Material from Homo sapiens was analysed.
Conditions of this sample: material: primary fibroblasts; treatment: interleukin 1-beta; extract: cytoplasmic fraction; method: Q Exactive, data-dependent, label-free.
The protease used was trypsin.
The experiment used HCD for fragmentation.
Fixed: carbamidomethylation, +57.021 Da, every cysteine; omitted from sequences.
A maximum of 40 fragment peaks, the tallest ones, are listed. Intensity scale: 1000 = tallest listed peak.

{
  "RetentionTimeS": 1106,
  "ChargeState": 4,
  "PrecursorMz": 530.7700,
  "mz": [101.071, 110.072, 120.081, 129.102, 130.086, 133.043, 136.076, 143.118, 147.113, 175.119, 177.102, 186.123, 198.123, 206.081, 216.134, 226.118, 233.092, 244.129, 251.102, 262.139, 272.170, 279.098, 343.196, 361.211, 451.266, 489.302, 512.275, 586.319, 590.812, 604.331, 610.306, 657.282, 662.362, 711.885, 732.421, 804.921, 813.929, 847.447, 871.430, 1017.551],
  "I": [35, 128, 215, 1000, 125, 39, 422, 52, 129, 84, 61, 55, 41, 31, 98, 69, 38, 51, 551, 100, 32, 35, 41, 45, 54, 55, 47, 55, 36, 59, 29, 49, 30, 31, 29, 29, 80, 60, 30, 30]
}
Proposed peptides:
- DYSKGFGGKYGIDKDKVDK, 99%
PTMs: none; Molecular formula: C95H146N24O31; Calculated monoisotopic mass: 2119.0586 Da; Precursor error: -3.6 ppm; Share of listed intensity explained: 81%; Species: Homo sapiens; Order taken from the database: D1-Y2, S3-K4, G5-F6, G7-K9, G11-I12
Assigned peaks:
m/z 129.102: y1-H2O
m/z 251.102: a2
m/z 136.076: immonium Y
m/z 120.081: immonium F
m/z 147.113: y1
m/z 130.086: y1-NH3
m/z 262.139: y2
m/z 216.134: int(SK)
m/z 813.929: y15(2+)
m/z 847.447: y7
m/z 604.331: y5
m/z 489.302: y4
m/z 186.123: int(KG)
m/z 586.319: y5-H2O
m/z 244.129: y2-H2O
m/z 361.211: y3
m/z 198.123: int(SK-H2O)
m/z 343.196: y3-H2O
m/z 590.812: y10(2+)
m/z 279.098: b2
m/z 711.885: y13(2+)
m/z 871.430: b16-H2O(2+)
m/z 1017.551: y9
m/z 804.921: y15-H2O(2+)
m/z 732.421: y6